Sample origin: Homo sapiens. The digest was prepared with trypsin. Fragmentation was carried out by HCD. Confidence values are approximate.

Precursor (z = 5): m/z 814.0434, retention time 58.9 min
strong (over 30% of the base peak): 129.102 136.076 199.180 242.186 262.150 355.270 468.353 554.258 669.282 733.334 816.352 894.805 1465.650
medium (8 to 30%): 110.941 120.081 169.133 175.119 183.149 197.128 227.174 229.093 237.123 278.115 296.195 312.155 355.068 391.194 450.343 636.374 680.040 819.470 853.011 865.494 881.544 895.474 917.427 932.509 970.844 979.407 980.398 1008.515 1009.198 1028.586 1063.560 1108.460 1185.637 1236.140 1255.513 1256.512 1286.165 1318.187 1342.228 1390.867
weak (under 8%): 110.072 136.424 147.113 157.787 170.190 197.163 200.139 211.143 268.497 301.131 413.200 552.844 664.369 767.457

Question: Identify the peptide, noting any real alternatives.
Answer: LLKIPVDTYNNILTVLKLKHFHPLFEYFDYESR
Estimated probability: 99%

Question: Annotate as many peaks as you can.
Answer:
- 175.12: y1+
- 262.15: y2+
- 391.19: y3+
- 554.26: y4+
- 669.28: y5+
- 816.35: y6+
- 979.41: y7+
- 1108.46: y8+
- 1255.51: y9+
- 1465.65: y11+
- 733.33: y11++
- 894.81: y21+++
- 932.51: y22+++
- 1008.52: y24+++
- 227.17: b2+
- 355.27: b3+
- 468.35: b4+
- 169.13: b3-H2O++
- 450.34: b4-H2O+
- 199.18: a2+
- 183.15: int(IP-CO)
- 197.13: int(PV)
- 211.14: int(IP)
- 229.09: int(NN)
- 242.19: int(LK)
- 278.12: int(YN)
- 312.16: int(PVD)
- 413.20: int(PVDT)
- 110.07: Imm-H
- 120.08: Imm-F
- 136.08: Imm-Y
- 1256.51: y9+ iso1

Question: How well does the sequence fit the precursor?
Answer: Calc. m/z 814.0426, error +0.9 ppm.